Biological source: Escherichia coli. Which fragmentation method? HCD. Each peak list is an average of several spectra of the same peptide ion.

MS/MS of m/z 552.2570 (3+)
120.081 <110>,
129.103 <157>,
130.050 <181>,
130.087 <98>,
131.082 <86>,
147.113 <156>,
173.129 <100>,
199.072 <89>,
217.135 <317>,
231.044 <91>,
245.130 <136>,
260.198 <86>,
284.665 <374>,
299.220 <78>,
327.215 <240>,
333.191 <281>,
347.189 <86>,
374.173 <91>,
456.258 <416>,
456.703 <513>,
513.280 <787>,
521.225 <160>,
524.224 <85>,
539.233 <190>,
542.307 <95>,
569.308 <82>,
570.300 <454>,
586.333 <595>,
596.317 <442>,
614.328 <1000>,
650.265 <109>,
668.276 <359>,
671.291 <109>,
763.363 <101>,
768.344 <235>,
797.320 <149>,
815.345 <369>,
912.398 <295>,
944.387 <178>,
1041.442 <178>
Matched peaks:
| m/z | ion |
|---|---|
| 614.33 | b6 |
| 513.28 | b5 |
| 586.33 | a6 |
| 596.32 | b6-H2O |
| 456.26 | b4 |
| 668.28 | y3 |
| 217.14 | internal PF-CO |
| 327.22 | b3 |
| 1041.44 | y6 |
| 944.39 | y5 |
| 521.23 | y6++ |
| 129.10 | y1-H2O |
| 147.11 | y1 |
| 797.32 | y4 |
| 245.13 | internal PF |
| 120.08 | imm(F) |
| 650.27 | y3-H2O |
| 130.09 | y1-NH3 |
| 374.17 | internal PFE |
| 347.19 | b7-H2O++ |
| 260.20 | y2 |
| 299.22 | a3 |
Proposed sequence: RAVEGTPFEC[Glutathione]LK
Certainty: 0.99
PTMs: glutathionylation on C10
Formula: C69H111N19O24S2
Monoisotopic mass: 1653.7491 Da
Bonds covered: 9 of 11
Protein: Large ribosomal subunit protein uL10 (rplJ, P0A7J3)
Residues the ladder does not order: R1-V3